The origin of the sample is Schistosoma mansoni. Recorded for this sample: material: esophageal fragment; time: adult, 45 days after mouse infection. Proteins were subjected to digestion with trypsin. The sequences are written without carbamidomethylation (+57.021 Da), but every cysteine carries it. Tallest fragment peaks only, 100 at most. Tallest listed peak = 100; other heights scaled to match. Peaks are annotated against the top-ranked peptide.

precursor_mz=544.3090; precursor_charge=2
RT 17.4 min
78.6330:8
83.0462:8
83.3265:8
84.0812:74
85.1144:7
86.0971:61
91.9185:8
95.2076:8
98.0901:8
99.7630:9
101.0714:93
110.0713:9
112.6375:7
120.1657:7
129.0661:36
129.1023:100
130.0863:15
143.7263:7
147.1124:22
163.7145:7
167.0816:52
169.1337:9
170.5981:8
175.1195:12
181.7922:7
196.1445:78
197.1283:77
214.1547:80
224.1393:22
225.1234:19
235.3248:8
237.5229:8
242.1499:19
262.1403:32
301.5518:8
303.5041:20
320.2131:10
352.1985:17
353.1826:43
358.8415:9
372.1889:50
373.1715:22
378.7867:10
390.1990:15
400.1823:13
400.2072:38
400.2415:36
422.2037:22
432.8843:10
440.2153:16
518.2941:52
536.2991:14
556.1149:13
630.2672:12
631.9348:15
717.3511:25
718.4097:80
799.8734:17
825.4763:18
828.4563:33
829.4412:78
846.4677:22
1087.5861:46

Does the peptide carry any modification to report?
None.

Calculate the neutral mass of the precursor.
Mass (neutral) 1086.603 Da, computed as (m/z − 1.00728) × 2.

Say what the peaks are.
y1+ +K	147.1124
y2+ +D	262.1403
y3+ +Q	390.1990
y4+ +K	518.2941
y6+ +SL	718.4097
y7+ +Q	846.4677
b2+ +QI	242.1499
y1-H2O+	129.1023
y1-NH3+	130.0863
y3-H2O+	372.1889
y3-NH3+	373.1715
y7-H2O+	828.4563
y7-NH3+	829.4412
b2-H2O+	224.1393
b2-NH3+	225.1234
b3-H2O+	352.1985
b3-NH3+	353.1826
b4-NH3+	440.2153
a1+	101.0714
a2+	214.1547
K-NH3 immonium	84.0812
L/I immonium	86.0971

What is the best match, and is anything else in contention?
QIQSLKQDK
Probability: 99%

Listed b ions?
b2.

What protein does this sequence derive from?
Paramyosin (A0A3Q0KFC9), residues 1244 to 1252 (shared; other genes: 1).

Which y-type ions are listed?
y1, y2, y3, y4, y6 and y7.